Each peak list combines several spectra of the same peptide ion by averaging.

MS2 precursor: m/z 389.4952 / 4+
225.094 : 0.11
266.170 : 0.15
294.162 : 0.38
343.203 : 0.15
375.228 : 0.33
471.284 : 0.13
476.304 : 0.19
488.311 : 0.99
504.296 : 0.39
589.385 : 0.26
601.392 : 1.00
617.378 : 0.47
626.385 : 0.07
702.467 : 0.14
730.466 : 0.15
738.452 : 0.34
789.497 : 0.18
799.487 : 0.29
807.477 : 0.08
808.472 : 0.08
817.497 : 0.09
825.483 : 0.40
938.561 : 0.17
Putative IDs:
  RHPLLLSHLLSLR (confidence 0.99)
Modified residues: none
Elemental formula: C71H123N23O16
Matched intensity: 97%
Bond coverage: 8 of 12
Interpreted peaks: y3 375.228; y4 488.311; y5 601.392; y6 738.452; y7 825.483; y8 938.561; b2 294.162; b4 504.296; b5 617.378; b6 730.466; b7 817.497; y4-NH3 471.284; y7-H2O 807.477; b7-H2O 799.487; a2 266.170; a4 476.304; a5 589.385; a6 702.467; a7 789.497; internal SH 225.094; y7-H2O+i 808.472

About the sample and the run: The sample analysed here came from Zea mays. The fragments were produced by CID.